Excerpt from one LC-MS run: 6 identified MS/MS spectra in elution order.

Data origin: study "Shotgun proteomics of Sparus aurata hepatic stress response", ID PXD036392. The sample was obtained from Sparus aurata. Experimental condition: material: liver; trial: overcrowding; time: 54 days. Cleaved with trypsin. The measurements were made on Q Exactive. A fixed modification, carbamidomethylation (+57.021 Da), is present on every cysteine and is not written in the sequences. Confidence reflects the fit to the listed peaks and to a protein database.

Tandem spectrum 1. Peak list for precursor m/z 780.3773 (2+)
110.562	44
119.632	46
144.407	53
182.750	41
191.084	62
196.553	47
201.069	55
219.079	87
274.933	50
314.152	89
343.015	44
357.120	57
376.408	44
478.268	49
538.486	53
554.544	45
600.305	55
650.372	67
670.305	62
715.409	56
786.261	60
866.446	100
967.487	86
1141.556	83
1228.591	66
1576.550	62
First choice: MSLSSSTSETTVTTK (prob. 90%)
PTMs: none
Formula: C62H110N16O28S
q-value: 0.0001
Protein's organism: Sparus aurata
Annotation:
110.562	44	?
119.632	46	?
144.407	53	?
182.750	41	?
191.084	62	a2
196.553	47	?
201.069	55	b2-H2O
219.079	87	b2
274.933	50	?
314.152	89	b3-H2O
343.015	44	?
357.120	57	?
376.408	44	?
478.268	49	?
538.486	53	?
554.544	45	?
600.305	55	?
650.372	67	y6
670.305	62	?
715.409	56	?
786.261	60	?
866.446	100	y8
967.487	86	y9
1141.556	83	y11
1228.591	66	y12
1576.550	62	?

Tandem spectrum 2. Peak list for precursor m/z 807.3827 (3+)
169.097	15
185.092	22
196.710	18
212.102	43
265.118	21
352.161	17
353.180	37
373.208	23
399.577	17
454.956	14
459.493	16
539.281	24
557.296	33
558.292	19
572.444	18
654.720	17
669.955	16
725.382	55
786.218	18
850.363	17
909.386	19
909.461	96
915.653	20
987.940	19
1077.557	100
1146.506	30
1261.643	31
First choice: EYPNSAANTPNPSPAPSPAPSPEK (prob. 90%)
PTMs: none
Formula: C105H158N28O38
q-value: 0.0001
Protein's organism: Sparus aurata
Annotation:
169.097	15	int. PA
185.092	22	int. PS
196.710	18	?
212.102	43	int. PN
265.118	21	a2
352.161	17	?
353.180	37	int. PSPA
373.208	23	y3
399.577	17	?
454.956	14	?
459.493	16	?
539.281	24	y11++
557.296	33	y5
558.292	19	?
572.444	18	?
654.720	17	?
669.955	16	?
725.382	55	y7
786.218	18	?
850.363	17	?
909.386	19	?
909.461	96	y9
915.653	20	?
987.940	19	?
1077.557	100	y11
1146.506	30	?
1261.643	31	y13

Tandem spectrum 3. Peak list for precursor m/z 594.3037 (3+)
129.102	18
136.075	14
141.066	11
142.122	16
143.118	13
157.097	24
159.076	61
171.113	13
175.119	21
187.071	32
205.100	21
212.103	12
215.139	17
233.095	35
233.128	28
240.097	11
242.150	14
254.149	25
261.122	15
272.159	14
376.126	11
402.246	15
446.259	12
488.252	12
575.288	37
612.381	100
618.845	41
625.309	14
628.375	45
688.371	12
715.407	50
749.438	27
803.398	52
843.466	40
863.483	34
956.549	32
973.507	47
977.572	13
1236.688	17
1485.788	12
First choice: DAEQTPYINHPIGVAR (prob. 90%)
PTMs: none
Formula: C78H121N23O25
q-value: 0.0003
Protein's organism: Sparus aurata
Annotation:
129.102	18	?
136.075	14	imm Y
141.066	11	?
142.122	16	?
143.118	13	?
157.097	24	?
159.076	61	a2
171.113	13	?
175.119	21	y1
187.071	32	b2
205.100	21	?
212.103	12	?
215.139	17	?
233.095	35	?
233.128	28	?
240.097	11	?
242.150	14	?
254.149	25	?
261.122	15	?
272.159	14	?
376.126	11	?
402.246	15	y4
446.259	12	?
488.252	12	int. PYIN
575.288	37	?
612.381	100	y6
618.845	41	y11++
625.309	14	int. PYINH
628.375	45	?
688.371	12	?
715.407	50	?
749.438	27	y7
803.398	52	?
843.466	40	?
863.483	34	y8
956.549	32	?
973.507	47	?
977.572	13	?
1236.688	17	y11
1485.788	12	?

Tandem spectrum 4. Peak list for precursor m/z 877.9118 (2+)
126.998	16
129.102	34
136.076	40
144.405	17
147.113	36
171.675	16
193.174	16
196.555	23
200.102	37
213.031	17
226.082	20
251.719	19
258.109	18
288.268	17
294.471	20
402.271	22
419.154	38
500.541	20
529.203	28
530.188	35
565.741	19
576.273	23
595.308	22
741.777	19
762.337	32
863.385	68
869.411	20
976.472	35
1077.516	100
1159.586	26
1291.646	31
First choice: QDGYTITLTADNSGNGK (prob. 90%)
PTMs: none
Formula: C72H115N21O30
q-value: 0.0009
Protein's organism: Sparus aurata
Annotation:
126.998	16	?
129.102	34	y1-H2O
136.076	40	imm Y
144.405	17	?
147.113	36	y1
171.675	16	?
193.174	16	?
196.555	23	?
200.102	37	?
213.031	17	?
226.082	20	b2-H2O
251.719	19	?
258.109	18	?
288.268	17	?
294.471	20	?
402.271	22	?
419.154	38	?
500.541	20	?
529.203	28	?
530.188	35	?
565.741	19	?
576.273	23	y6
595.308	22	?
741.777	19	?
762.337	32	y8
863.385	68	y9
869.411	20	?
976.472	35	y10
1077.516	100	y11
1159.586	26	?
1291.646	31	y13

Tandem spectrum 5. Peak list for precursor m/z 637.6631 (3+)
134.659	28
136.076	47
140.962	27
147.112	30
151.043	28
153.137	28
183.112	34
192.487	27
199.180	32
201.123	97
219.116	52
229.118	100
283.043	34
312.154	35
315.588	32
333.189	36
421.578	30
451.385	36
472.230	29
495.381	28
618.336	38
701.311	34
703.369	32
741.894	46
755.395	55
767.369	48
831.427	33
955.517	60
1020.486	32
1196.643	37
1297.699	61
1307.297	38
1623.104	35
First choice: VESNPSTGALTVHWVASR (prob. 90%)
PTMs: none
Formula: C83H131N25O27
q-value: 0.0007
Protein's organism: Sparus aurata
Annotation:
134.659	28	?
136.076	47	?
140.962	27	?
147.112	30	?
151.043	28	?
153.137	28	?
183.112	34	?
192.487	27	?
199.180	32	?
201.123	97	a2
219.116	52	?
229.118	100	b2
283.043	34	?
312.154	35	?
315.588	32	?
333.189	36	y3
421.578	30	?
451.385	36	?
472.230	29	?
495.381	28	?
618.336	38	y5
701.311	34	?
703.369	32	?
741.894	46	?
755.395	55	y6
767.369	48	?
831.427	33	?
955.517	60	y8
1020.486	32	?
1196.643	37	y11
1297.699	61	y12
1307.297	38	?
1623.104	35	?

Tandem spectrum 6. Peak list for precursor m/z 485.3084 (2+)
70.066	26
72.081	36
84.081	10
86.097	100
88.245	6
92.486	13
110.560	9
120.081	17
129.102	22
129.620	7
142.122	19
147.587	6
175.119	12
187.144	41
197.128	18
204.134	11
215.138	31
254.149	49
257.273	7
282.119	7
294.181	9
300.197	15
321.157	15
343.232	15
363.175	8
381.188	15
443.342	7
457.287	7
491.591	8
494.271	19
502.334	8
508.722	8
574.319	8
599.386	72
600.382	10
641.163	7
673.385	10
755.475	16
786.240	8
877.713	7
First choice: LTGVPTLLR (prob. 99%)
PTMs: none
Formula: C44H80N12O12
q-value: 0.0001
Protein's organism: Sparus aurata
Annotation:
70.066	26	imm P
72.081	36	imm V
84.081	10	?
86.097	100	imm L/I
88.245	6	?
92.486	13	?
110.560	9	?
120.081	17	?
129.102	22	?
129.620	7	?
142.122	19	?
147.587	6	?
175.119	12	y1
187.144	41	a2
197.128	18	b2-H2O
204.134	11	?
215.138	31	b2
254.149	49	b3-H2O
257.273	7	?
282.119	7	?
294.181	9	?
300.197	15	y5++
321.157	15	?
343.232	15	?
363.175	8	?
381.188	15	?
443.342	7	?
457.287	7	?
491.591	8	?
494.271	19	?
502.334	8	y4
508.722	8	?
574.319	8	?
599.386	72	y5
600.382	10	?
641.163	7	?
673.385	10	?
755.475	16	y7
786.240	8	?
877.713	7	?
Another precursor seems to contribute: HGSVIM[+15.9949]AAVGEAIGK/3 at m/z 485.93, with y2 = 204.134, b3 = 282.119, b4 = 381.188, b5 = 494.271, y6 = 574.319, y7 = 673.385